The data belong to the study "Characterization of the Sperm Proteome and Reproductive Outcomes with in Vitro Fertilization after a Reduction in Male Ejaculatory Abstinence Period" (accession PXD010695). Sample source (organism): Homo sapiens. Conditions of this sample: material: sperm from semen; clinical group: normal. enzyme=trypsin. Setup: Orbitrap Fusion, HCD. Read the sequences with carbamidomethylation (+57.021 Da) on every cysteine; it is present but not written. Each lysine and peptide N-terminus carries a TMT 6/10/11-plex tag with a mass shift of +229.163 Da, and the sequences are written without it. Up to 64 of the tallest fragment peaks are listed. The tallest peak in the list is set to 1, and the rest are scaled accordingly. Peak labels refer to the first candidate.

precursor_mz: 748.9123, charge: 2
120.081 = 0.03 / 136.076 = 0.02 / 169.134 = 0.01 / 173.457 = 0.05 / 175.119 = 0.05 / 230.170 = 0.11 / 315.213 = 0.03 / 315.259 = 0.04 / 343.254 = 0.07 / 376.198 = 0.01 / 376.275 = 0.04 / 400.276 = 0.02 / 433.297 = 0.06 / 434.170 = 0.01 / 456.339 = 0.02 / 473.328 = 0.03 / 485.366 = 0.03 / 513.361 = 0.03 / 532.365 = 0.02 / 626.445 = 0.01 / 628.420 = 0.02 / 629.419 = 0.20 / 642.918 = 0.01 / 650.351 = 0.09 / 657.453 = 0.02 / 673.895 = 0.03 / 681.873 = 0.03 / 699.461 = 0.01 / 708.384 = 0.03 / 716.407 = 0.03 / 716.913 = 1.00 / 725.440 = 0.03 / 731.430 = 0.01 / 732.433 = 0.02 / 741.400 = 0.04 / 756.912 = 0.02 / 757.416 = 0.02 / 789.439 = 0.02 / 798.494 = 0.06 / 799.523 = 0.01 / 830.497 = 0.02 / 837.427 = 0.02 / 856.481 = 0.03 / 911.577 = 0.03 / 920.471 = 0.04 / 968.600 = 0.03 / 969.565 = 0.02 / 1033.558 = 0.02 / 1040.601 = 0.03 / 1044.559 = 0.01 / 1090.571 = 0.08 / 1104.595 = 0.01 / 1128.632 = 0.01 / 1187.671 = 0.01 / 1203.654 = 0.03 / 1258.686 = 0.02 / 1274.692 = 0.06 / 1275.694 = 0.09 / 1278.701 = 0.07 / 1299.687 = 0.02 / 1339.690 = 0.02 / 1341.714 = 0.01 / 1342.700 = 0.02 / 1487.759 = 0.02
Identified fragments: 175.12 = y1 +R, 708.38 = y6, 837.43 = y7 +E, 343.25 = b1 +L, 400.28 = b2 +G, 513.36 = b3 +L, 789.44 = b5 +M[Oxidation]E, 920.47 = b6 +M, 1033.56 = b7 +I, 1104.60 = b8 +A, 376.20 = y3-NH3, 1090.57 = y10-CH4SO, 725.44 = b5-CH4SO, 856.48 = b6-CH4SO, 969.57 = b7-CH4SO, 1040.60 = b8-CH4SO, 1187.67 = b9-CH4SO, 315.26 = a1, 485.37 = a3, 716.91 = precursor-CH4SO²⁺, 120.08 = imm. F, 230.17 = whole tag
Possible peptides:
1) LGLM[Oxidation]EMIAFAR - strong
Formula: C64[13C]4H114N15[15N]O17S2; Error: +0.4 ppm; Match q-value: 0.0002; Species: Homo sapiens; Neutral mass: 1495.810 Da; Residues the ladder does not order: F9-A10